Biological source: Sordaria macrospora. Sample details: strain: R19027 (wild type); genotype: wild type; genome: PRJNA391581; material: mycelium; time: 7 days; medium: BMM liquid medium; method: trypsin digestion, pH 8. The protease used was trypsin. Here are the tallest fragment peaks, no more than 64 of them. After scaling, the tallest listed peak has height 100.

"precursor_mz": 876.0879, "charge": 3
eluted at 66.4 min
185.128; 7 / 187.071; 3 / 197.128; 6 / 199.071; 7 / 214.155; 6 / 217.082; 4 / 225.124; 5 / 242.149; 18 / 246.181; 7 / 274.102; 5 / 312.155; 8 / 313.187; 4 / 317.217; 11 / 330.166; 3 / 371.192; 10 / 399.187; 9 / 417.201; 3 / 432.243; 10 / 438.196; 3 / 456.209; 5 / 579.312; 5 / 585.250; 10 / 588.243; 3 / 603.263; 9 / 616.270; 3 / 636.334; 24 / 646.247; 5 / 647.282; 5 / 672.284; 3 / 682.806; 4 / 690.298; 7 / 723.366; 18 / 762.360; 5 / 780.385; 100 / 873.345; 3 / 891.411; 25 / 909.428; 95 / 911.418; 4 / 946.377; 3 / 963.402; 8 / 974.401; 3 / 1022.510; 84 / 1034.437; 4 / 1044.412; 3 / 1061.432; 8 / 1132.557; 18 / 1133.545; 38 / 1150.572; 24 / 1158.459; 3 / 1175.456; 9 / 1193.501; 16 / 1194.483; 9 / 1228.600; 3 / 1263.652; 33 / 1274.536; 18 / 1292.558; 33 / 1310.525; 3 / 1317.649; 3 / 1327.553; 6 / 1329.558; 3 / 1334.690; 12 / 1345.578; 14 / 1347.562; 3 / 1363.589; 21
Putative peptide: ESLSGESNSTSNVAIQLEGSGFDAVK 99%
Precursor error: +0.5 ppm
Cleavages seen: 18 of 25
Source protein: Vacuolar protein sorting-associated protein (SMACR_09548, A0A8S8ZY54)
Neutral mass: 2625.242 Da
Order not shown by the fragments: E1-S2, G5-E6, N8-N12, V25-K26
Peak assignments:
185.128; 7 [int AI] / 187.071; 3 [int GE] / 197.128; 6 [none] / 199.071; 7 [b2-H2O] / 214.155; 6 [int IQ-CO] / 217.082; 4 [b2] / 225.124; 5 [none] / 242.149; 18 [int IQ] / 246.181; 7 [y2] / 274.102; 5 [int SGE] / 312.155; 8 [b3-H2O] / 313.187; 4 [int AIQ] / 317.217; 11 [y3] / 330.166; 3 [b3] / 371.192; 10 [int QLE] / 399.187; 9 [b4-H2O] / 417.201; 3 [b4] / 432.243; 10 [y4] / 438.196; 3 [none] / 456.209; 5 [b5-H2O] / 579.312; 5 [y5] / 585.250; 10 [b6-H2O] / 588.243; 3 [none] / 603.263; 9 [b6] / 616.270; 3 [none] / 636.334; 24 [y6] / 646.247; 5 [none] / 647.282; 5 [none] / 672.284; 3 [b7-H2O] / 682.806; 4 [none] / 690.298; 7 [b7] / 723.366; 18 [y7] / 762.360; 5 [none] / 780.385; 100 [y8] / 873.345; 3 [b9-H2O] / 891.411; 25 [y9-H2O] / 909.428; 95 [y9] / 911.418; 4 [none] / 946.377; 3 [none] / 963.402; 8 [none] / 974.401; 3 [b10-H2O] / 1022.510; 84 [y10] / 1034.437; 4 [none] / 1044.412; 3 [none] / 1061.432; 8 [b11-H2O] / 1132.557; 18 [y11-H2O] / 1133.545; 38 [y11-NH3] / 1150.572; 24 [y11] / 1158.459; 3 [none] / 1175.456; 9 [none] / 1193.501; 16 [b12] / 1194.483; 9 [none] / 1228.600; 3 [none] / 1263.652; 33 [y12] / 1274.536; 18 [b13-H2O] / 1292.558; 33 [b13] / 1310.525; 3 [none] / 1317.649; 3 [y13-NH3] / 1327.553; 6 [none] / 1329.558; 3 [none] / 1334.690; 12 [y13] / 1345.578; 14 [b14-H2O] / 1347.562; 3 [none] / 1363.589; 21 [b14]